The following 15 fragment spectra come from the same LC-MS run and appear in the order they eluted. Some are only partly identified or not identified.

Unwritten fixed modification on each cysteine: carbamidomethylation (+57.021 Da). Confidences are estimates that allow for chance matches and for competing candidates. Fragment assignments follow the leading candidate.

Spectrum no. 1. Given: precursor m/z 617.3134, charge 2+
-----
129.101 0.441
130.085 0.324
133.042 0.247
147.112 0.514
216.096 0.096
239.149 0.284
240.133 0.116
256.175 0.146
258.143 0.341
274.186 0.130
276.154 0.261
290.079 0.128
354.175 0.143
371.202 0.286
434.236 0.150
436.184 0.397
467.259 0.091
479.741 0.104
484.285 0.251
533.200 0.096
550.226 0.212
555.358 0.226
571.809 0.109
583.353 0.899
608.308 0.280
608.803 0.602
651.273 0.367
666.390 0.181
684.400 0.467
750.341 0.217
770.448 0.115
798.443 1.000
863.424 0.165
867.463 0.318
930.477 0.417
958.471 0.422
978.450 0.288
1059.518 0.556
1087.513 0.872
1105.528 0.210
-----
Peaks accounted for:
147.112,y(1) +K
276.154,y(2) +E
436.184,y(3) +C
550.226,y(4) +N
651.273,y(5) +T
750.341,y(6) +V
863.424,y(7) +I
978.450,y(8) +D
256.175,b(2) +VR
371.202,b(3) +D
484.285,b(4) +I
583.353,b(5) +V
684.400,b(6) +T
798.443,b(7) +N
958.471,b(8) +C
479.741,b(8)++
1087.513,b(9) +E
129.101,y(1)-H2O
130.085,y(1)-NH3
258.143,y(2)-H2O
533.200,y(4)-NH3
239.149,b(2)-NH3
354.175,b(3)-NH3
467.259,b(4)-NH3
666.390,b(6)-H2O
555.358,a(5)
770.448,a(7)
930.477,a(8)
1059.518,a(9)
608.308,precursor-H2O++
608.803,precursor-NH3++
216.096,int(TN)
290.079,int(CE)
133.042,immonium C(cam)
Top hit: VRDIVTNCEK, high
Calculated mass: 1232.6183 Da
Species: Flavobacterium johnsoniae

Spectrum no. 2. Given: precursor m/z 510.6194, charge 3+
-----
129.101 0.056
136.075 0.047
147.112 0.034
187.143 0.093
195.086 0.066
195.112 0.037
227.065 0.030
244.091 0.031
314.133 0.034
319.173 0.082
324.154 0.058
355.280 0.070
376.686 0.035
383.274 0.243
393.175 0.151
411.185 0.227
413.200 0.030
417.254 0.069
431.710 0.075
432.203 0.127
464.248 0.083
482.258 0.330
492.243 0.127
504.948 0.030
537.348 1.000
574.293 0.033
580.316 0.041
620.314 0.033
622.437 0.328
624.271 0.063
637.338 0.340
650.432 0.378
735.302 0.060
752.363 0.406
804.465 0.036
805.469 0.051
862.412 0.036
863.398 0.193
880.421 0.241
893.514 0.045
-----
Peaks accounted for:
147.112,y(1) +K
417.254,y(3) +NR
580.316,y(4) +Y
637.338,y(5) +G
319.173,y(5)++
752.363,y(6) +D
376.686,y(6)++
880.421,y(7) +Q
574.293,y(10)++ +PGI
383.274,b(3) +RLL
537.348,b(5) +PG
650.432,b(6) +I
893.514,b(8) +QD
129.101,y(1)-H2O
620.314,y(5)-NH3
862.412,y(7)-H2O
863.398,y(7)-NH3
431.710,y(7)-H2O++
432.203,y(7)-NH3++
355.280,a(3)
622.437,a(6)
504.948,precursor-NH3+++
244.091,int(QD)
136.075,immonium Y
Top hit: RLLPGIQDGYNRK, high
Calculated mass: 1528.8474 Da
Species: Flavobacterium johnsoniae

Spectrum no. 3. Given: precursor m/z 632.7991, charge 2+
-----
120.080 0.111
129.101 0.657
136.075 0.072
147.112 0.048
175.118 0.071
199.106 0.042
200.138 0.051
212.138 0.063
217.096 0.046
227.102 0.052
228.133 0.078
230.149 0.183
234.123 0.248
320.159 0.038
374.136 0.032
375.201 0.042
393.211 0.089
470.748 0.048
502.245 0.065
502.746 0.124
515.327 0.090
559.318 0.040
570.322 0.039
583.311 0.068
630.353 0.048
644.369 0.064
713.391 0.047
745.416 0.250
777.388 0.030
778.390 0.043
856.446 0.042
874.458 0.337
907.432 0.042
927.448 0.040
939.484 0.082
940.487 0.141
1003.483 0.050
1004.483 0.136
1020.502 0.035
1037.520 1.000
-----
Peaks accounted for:
147.112,y(1) +K
559.318,y(5)
630.353,y(6) +A
777.388,y(7) +M(ox)
1003.483,y(9) +PE
502.245,y(9)++
129.101,y(1)-H2O
713.391,y(7)-CH4SO
939.484,y(9)-CH4SO
234.123,a(2)
120.080,immonium F
Top hit: NFPEM(ox)AGQNLK, fairly high
Calculated mass: 1263.5918 Da
Species: Flavobacterium johnsoniae

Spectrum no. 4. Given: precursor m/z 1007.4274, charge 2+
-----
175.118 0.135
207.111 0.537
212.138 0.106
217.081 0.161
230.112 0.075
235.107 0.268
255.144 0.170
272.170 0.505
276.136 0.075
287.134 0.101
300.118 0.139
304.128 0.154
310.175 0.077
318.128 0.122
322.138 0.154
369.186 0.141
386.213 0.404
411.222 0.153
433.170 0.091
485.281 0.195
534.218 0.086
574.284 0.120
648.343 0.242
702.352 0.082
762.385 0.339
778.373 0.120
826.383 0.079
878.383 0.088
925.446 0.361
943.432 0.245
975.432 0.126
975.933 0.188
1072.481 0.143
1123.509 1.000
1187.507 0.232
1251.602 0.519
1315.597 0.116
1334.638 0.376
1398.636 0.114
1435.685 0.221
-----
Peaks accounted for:
175.118,y(1) +R
272.170,y(2) +P
386.213,y(3) +N
485.281,y(4) +V
648.343,y(5) +Y
762.385,y(6) +N
925.446,y(7) +Y
1072.481,y(8) +M(ox)
1187.507,y(9) +D
1315.597,y(10) +K
235.107,b(2) +SF
322.138,b(3) +S
255.144,y(2)-NH3
369.186,y(3)-NH3
1123.509,y(9)-CH4SO
1251.602,y(10)-CH4SO
1398.636,y(11)-CH4SO
304.128,b(3)-H2O
433.170,b(4)-H2O
534.218,b(5)-H2O
878.383,b(8)-CH4SO
207.111,a(2)
975.432,precursor-CH4SO++
217.081,int(SE)
276.136,int(M(ox)K)
300.118,int(SET-H2O)
318.128,int(SET)
975.933,precursor-CH4SO++ isotope
Top hit: SFSETM(ox)KDM(ox)YNYVNPR, high
Calculated mass: 2012.8608 Da
Species: Flavobacterium johnsoniae

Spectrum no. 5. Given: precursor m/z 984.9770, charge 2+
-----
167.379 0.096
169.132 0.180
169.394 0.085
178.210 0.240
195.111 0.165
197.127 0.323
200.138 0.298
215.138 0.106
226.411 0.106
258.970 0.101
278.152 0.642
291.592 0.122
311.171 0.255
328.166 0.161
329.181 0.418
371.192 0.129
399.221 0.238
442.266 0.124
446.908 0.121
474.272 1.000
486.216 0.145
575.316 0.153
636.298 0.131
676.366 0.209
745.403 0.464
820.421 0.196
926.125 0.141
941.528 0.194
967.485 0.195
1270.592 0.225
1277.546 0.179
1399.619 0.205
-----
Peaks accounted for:
278.152,y(2) +MK
474.272,y(4) +PV
575.316,y(5) +T
676.366,y(6) +T
820.421,y(8) +GS
967.485,y(9) +F
1270.592,y(12) +STD
200.138,b(2) +AK
329.181,b(3) +E
442.266,b(4) +L
311.171,b(3)-H2O
169.132,int(PV-CO)
197.127,int(PV)
328.166,int(PVM)
371.192,int(ELQ)
399.221,int(TTPV)
Top hit: AKELQESTDFGSTTPVMK, high
Calculated mass: 1967.9510 Da
Species: Flavobacterium johnsoniae

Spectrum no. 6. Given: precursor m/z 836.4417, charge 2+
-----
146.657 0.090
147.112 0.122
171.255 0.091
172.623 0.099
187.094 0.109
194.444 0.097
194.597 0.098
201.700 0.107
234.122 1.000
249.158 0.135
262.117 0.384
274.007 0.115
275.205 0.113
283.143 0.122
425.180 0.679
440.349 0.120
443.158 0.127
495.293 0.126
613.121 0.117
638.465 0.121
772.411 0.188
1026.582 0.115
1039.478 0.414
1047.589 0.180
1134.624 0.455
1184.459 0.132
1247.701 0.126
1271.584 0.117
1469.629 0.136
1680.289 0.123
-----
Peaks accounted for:
147.112,y(1) +K
275.205,y(2) +K
1047.589,y(9)
1134.624,y(10) +S
1247.701,y(11) +I
262.117,b(2) +NF
425.180,b(3) +Y
234.122,a(2)
Top hit: NFYISFNANNVLKK, fairly high
Calculated mass: 1670.8780 Da

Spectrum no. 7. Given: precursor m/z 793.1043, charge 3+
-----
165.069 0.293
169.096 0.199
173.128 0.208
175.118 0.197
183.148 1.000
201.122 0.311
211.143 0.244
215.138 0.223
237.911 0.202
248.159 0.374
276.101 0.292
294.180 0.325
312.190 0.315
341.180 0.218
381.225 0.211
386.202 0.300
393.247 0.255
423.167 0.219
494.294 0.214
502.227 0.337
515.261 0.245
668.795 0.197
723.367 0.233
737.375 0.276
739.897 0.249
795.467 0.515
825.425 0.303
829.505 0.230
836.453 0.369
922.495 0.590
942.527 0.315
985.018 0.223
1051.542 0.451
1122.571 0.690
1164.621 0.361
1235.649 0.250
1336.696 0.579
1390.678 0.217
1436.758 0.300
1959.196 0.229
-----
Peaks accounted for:
248.159,y(2) +TK
494.294,y(4) +FV
737.375,y(6) +NE
922.495,y(8) +GK
1051.542,y(9) +E
1122.571,y(10) +A
1235.649,y(11) +L
1336.696,y(12) +T
795.467,b(8)
942.527,b(9) +F
393.247,b(4)-NH3
294.180,int(PIT-H2O)
312.190,int(PIT)
386.202,int(TVAN)
Top hit: KAPITVANFVTLAEGKNEFVTK, fairly high
Calculated mass: 2376.3053 Da
Species: Flavobacterium johnsoniae

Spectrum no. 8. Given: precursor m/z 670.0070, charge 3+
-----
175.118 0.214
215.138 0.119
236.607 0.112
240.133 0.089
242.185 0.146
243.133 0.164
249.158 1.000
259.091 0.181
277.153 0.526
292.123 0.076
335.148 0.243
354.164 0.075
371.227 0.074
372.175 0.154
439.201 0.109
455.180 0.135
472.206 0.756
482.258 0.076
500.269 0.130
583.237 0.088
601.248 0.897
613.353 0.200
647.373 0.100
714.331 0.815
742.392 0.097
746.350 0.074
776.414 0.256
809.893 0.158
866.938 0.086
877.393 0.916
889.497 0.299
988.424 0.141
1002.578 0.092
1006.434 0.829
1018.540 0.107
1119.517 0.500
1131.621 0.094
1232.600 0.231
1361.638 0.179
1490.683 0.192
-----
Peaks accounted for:
175.118,y(1) +R
335.148,y(2) +C
472.206,y(3) +H
236.607,y(3)++
601.248,y(4) +E
714.331,y(5) +L
877.393,y(6) +Y
439.201,y(6)++
1006.434,y(7) +E
1119.517,y(8) +L
1232.600,y(9) +L
1361.638,y(10) +E
1490.683,y(11) +E
809.893,y(12)++ +K
277.153,b(2) +IY
647.373,b(5) +LKE
776.414,b(6) +E
889.497,b(7) +L
1002.578,b(8) +L
1131.621,b(9) +E
455.180,y(3)-NH3
583.237,y(4)-H2O
292.123,y(4)-H2O++
988.424,y(7)-H2O
249.158,a(2)
215.138,int(EL-CO)
242.185,int(LK)
243.133,int(EL)
259.091,int(EE)
354.164,int(EEL-H2O)
371.227,int(LKE)
372.175,int(EEL)
500.269,int(LKEE)
Top hit: IYLKEELLEYLEHCR, high
Calculated mass: 2007.0135 Da
Species: Flavobacterium johnsoniae

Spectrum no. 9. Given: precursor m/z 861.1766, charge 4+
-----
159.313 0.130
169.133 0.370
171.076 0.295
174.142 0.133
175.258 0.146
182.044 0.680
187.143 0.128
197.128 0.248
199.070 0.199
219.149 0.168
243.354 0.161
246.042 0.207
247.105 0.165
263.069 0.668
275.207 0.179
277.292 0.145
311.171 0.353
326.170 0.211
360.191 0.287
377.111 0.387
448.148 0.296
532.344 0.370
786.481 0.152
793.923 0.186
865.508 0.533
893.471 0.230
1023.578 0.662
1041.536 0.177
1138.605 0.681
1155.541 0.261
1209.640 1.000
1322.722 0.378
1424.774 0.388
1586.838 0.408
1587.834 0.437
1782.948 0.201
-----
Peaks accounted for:
275.207,y(2) +KK
532.344,y(5) +SGL
865.508,y(8) +SFV
1023.578,y(10) +SA
1138.605,y(11) +D
1209.640,y(12) +A
1322.722,y(13) +L
1586.838,y(15) +YT
793.923,y(15)++
1782.948,y(17) +PV
263.069,b(2) +DM(ox)
377.111,b(3) +N
448.148,b(4) +A
1155.541,b(11)
199.070,b(2)-CH4SO
169.133,int(PV-CO)
197.128,int(PV)
311.171,int(VNP)
360.191,int(PVY)
1587.834,y(15) isotope
Top hit: DM(ox)NAGSVHTLIM(ox)SGVNPVYTLADSASFVSGLKK, fairly high
Calculated mass: 3440.6956 Da
Species: Flavobacterium johnsoniae

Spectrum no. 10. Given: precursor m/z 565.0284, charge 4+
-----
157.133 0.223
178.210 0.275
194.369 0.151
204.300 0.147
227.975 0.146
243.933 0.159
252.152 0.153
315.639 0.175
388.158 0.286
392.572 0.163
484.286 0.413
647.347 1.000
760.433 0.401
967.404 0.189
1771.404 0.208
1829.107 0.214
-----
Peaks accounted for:
484.286,y(4)
647.347,y(5) +Y
760.433,y(6) +I
388.158,int(YSH)
Top hit: AM(ox)SDEELKAIETYIYSHLK, low

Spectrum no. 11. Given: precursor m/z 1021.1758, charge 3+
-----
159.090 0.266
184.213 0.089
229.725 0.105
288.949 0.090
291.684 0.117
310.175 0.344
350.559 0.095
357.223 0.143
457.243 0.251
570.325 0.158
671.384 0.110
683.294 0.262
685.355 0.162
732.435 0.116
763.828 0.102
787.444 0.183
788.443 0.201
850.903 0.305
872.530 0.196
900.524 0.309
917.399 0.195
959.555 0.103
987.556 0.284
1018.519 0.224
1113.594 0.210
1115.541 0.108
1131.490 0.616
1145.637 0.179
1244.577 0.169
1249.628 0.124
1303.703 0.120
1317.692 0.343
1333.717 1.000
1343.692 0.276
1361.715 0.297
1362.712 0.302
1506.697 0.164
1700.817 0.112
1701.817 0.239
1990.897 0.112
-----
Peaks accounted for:
310.175,y(2) +YK
457.243,y(3) +F
570.325,y(4) +I
685.355,y(5) +D
1018.519,y(8) +YAV
1506.697,y(14)
1700.817,y(16) +PP
850.903,y(16)++
357.223,b(3) +SIR
787.444,b(7)
900.524,b(8) +I
987.556,b(9) +S
1361.715,b(12) +WST
1115.541,y(9)-H2O
1343.692,b(12)-H2O
872.530,a(8)
1333.717,a(12)
159.090,immonium W
1362.712,b(12) isotope
Top hit: SIRYPGLISWSTPPGGGTTDYAVDIFYK, fairly high
Calculated mass: 3060.5233 Da
Species: Flavobacterium johnsoniae

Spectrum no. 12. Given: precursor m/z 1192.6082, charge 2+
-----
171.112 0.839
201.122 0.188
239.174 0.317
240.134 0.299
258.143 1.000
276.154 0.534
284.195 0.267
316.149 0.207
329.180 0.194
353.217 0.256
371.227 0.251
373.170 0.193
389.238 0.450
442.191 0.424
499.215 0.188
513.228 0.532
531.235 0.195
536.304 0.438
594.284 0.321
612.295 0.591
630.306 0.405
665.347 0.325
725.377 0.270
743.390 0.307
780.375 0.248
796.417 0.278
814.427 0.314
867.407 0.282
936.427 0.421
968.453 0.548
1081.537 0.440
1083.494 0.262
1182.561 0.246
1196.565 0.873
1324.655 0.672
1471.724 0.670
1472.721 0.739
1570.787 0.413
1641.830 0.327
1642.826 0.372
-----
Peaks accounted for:
276.154,y(2) +EK
389.238,y(3) +I
536.304,y(4) +F
665.347,y(5) +E
780.375,y(6) +D
867.407,y(7) +S
968.453,y(8) +T
1081.537,y(9) +L
1196.565,y(10) +D
1324.655,y(11) +K
1471.724,y(12) +F
1570.787,y(13) +V
1641.830,y(14) +A
171.112,b(2) +AV
284.195,b(3) +L
371.227,b(4) +S
630.306,b(7) +DGS
743.390,b(8) +L
814.427,b(9) +A
258.143,y(2)-H2O
353.217,b(4)-H2O
612.295,b(7)-H2O
725.377,b(8)-H2O
796.417,b(9)-H2O
201.122,int(LS)
316.149,int(LSD)
329.180,int(GSLA)
373.170,int(LSDG)
1472.721,y(12) isotope
1642.826,y(14) isotope
Top hit: AVLSDGSLAVFKDLTSDEFIEK, high
Calculated mass: 2383.2159 Da
Species: Flavobacterium johnsoniae

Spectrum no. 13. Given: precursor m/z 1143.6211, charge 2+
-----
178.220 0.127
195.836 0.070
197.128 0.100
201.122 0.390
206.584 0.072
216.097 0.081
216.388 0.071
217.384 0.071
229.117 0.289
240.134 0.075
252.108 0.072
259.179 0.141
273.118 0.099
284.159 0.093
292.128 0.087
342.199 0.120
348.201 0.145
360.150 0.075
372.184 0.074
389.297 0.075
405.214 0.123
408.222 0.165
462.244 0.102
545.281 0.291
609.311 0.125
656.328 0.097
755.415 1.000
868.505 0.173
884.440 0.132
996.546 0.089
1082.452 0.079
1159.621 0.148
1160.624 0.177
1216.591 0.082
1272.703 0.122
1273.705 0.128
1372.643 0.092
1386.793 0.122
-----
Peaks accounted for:
408.222,y(3) +NFK
545.281,y(4) +H
755.415,y(6) +PL
868.505,y(7) +I
1159.621,y(9) +YQ
1272.703,y(10) +I
229.117,b(2) +DI
342.199,b(3) +I
201.122,a(2)
216.097,int(NT)
252.108,int(HN)
273.118,int(GNT)
292.128,int(YQ)
348.201,int(PLH)
360.150,int(SGNT)
372.184,int(ISGN)
405.214,int(IYQ)
462.244,int(PLHN)
609.311,int(PLHNF)
1160.624,y(9) isotope
1273.705,y(10) isotope
Top hit: DIISGNTSLLIYQIPLHNFK, fairly high
Calculated mass: 2285.2420 Da
Species: Flavobacterium johnsoniae

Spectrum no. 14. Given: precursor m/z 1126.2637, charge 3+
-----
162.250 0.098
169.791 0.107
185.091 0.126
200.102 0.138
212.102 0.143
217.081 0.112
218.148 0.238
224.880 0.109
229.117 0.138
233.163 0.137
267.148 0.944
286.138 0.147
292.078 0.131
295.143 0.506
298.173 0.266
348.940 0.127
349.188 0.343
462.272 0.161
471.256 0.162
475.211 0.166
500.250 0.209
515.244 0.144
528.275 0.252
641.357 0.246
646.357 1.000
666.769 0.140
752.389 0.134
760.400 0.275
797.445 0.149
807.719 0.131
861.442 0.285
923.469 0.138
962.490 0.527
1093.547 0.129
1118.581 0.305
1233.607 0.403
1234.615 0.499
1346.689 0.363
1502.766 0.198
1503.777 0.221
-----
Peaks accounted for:
218.148,y(2) +AK
349.188,y(3) +M
462.272,y(4) +L
646.357,y(6) +PS
760.400,y(7) +N
861.442,y(8) +T
962.490,y(9) +T
1118.581,y(11) +GV
1233.607,y(12) +D
1346.689,y(13) +L
1502.766,y(15) +GV
295.143,b(2) +FF
267.148,a(2)
185.091,int(PS)
200.102,int(AQ)
212.102,int(NP)
217.081,int(DT)
229.117,int(ID)
286.138,int(LDG)
298.173,int(PSL)
500.250,int(PSLMA)
1234.615,y(12) isotope
1503.777,y(15) isotope
Top hit: FFIDTANLAQIKEAQALGVLDGVTTNPSLMAK, fairly high
Calculated mass: 3375.7748 Da
Species: Flavobacterium johnsoniae

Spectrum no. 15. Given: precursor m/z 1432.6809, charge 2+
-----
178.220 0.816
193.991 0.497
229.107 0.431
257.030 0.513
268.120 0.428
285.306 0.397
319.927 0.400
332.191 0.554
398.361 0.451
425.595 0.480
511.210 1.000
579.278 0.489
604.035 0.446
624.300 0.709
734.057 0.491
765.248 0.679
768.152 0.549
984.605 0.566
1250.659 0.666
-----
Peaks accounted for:
332.191,y(3) +NAK
1250.659,y(11)
511.210,b(5)
624.300,b(6) +L
Top hit: (pyro)-QQAEALM(ox)DGGCDLLLVETIFDTLNAK, low

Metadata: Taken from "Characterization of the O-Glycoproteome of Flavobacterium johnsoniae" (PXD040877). Sample source (organism): Flavobacterium johnsoniae UW101. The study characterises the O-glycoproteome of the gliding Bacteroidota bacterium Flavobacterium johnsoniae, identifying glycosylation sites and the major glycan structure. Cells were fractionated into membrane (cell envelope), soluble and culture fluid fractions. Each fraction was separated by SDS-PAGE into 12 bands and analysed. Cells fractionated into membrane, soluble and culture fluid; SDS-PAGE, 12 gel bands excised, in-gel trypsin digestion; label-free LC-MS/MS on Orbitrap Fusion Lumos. The sample: strain: UW101; material: soluble fraction; extract: SDS-PAGE gel bands, trypsin digest. Peptides were generated by digestion with trypsin. Tandem mass spectra were obtained on Orbitrap Fusion Lumos.